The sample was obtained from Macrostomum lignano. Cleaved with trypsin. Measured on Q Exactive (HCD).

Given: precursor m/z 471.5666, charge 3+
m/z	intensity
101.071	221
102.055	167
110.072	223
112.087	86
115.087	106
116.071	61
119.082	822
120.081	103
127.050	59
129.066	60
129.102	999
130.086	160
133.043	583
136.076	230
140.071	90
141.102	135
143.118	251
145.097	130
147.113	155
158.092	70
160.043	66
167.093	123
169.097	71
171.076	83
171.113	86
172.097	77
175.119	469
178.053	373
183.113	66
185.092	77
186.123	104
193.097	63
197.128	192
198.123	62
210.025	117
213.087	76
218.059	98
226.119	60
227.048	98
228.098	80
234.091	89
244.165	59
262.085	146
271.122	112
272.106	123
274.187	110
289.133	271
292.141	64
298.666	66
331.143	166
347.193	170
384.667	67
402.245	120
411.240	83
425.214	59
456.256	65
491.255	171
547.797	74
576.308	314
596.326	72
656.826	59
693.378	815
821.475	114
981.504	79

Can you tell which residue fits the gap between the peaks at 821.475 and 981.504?
The gap amounts to 160.029; the matching residue is cysteine (C) with carbamidomethylation at residue mass 160.031.

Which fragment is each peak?
y(1): 175.119
y(2): 274.187
y(3): 402.245
y(4): 596.326
y(4)++: 298.666
y(5): 693.378
y(5)++: 347.193
y(6): 821.475
y(6)++: 411.240
y(7): 981.504
y(7)++: 491.255
y(8)++: 547.797
y(9)++: 576.308
b(2): 262.085
y(1)-NH3: 158.092
a(2): 234.091
internal C[Carbamidomethyl]GL: 331.143
Q immonium: 101.071
H immonium: 110.072
R-NH3 immonium: 112.087
C(cam) immonium: 133.043

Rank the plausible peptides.
1) TC[Carbamidomethyl]GLC[Carbamidomethyl]KPH[Carbamidomethyl]QVR	strong